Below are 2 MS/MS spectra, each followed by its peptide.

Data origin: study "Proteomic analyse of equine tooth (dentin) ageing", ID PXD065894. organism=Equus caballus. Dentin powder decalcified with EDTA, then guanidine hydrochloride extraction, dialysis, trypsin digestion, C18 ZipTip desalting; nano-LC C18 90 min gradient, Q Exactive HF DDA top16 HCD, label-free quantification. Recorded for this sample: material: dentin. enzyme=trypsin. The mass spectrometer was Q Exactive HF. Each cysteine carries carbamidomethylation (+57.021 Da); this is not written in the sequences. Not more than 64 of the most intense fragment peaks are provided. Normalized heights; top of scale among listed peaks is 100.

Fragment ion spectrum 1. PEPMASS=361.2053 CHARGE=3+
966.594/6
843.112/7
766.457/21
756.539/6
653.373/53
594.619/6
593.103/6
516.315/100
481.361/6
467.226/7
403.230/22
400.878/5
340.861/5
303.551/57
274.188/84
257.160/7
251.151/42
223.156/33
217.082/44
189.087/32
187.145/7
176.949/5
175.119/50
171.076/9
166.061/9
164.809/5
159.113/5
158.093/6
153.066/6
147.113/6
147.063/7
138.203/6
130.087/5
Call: VSELHLEVR (prob. 0.99)
Formula: C47H80N14O15
Organism: Equus caballus
Peak identities: {"y1-NH3": 158.093, "a2": 159.113, "y1": 175.119, "int(SE-CO)": 189.087, "int(SE)": 217.082, "int(LH-CO)": 223.156, "int(LH)": 251.151, "y2-NH3": 257.160, "y2": 274.188, "y3": 403.230, "int(SELH)": 467.226, "y4": 516.315, "y5": 653.373, "y6": 766.457}

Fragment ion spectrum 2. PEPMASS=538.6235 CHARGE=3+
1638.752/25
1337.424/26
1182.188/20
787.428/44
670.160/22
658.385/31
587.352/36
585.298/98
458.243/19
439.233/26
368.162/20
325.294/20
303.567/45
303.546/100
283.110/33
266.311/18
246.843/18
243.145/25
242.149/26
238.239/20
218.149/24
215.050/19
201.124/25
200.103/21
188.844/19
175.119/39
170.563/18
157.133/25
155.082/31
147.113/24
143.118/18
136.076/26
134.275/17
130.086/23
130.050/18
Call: NKLNDLEEALQQAK (prob. 0.98)
Formula: C68H116N20O25
Organism: Homo sapiens
Peak identities: {"y1-NH3": 130.086, "y1": 147.113, "y2-NH3": 201.124, "y2": 218.149, "b2": 243.145, "b5": 585.298, "y5": 587.352, "y6": 658.385, "y7": 787.428}